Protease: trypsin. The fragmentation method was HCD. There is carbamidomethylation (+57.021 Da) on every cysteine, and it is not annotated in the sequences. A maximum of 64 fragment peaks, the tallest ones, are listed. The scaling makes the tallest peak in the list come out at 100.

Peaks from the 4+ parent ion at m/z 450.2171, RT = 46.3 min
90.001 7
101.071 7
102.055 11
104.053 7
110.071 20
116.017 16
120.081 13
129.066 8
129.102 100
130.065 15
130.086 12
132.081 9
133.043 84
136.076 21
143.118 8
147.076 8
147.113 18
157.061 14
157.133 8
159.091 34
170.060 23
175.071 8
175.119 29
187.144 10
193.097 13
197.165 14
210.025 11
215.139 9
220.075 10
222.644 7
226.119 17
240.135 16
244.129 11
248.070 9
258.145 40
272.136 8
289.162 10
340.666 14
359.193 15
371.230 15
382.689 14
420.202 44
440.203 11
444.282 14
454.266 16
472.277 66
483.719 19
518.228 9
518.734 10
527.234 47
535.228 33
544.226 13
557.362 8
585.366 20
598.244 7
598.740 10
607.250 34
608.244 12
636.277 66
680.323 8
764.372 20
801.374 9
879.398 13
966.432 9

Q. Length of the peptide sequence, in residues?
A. Number of residues: 15.

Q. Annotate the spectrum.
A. 175.119 y1 | 289.162 y2 | 420.202 y3 | 535.228 y4 | 636.277 y5 | 764.372 y6 | 382.689 y6++ | 879.398 y7 | 440.203 y7++ | 966.432 y8 | 483.719 y8++ | 527.234 y9++ | 607.250 y10++ | 258.145 b2 | 359.193 b3 | 472.277 b4 | 585.366 b5 | 272.136 y2-NH3 | 518.228 y9-H2O++ | 598.244 y10-H2O++ | 598.740 y10-NH3++ | 240.135 b2-H2O | 454.266 b4-H2O | 444.282 a4 | 557.362 a5 | 147.076 int. SS-CO | 157.061 int. SS-H2O | 175.071 int. SS | 187.144 int. TI-CO | 215.139 int. TI | 220.075 int. CS-CO | 244.129 int. DK | 248.070 int. CS | 102.055 imm(E) | 104.053 imm(M) | 133.043 imm(C(cam)) | 518.734 y9-H2O++ isotope

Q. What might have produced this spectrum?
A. KETILCSSDKTDMNR (99%)

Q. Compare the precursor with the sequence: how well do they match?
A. Theoretical m/z 450.2172; mass error -0.2 ppm.

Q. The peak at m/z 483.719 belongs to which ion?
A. Identity of m/z 483.719: y8++ - the last 8 residues (SDKTDMNR), charge 2+.

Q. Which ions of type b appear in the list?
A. b2, b3, b4 and b5.

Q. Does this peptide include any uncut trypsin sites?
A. 2, located after K1 and K10.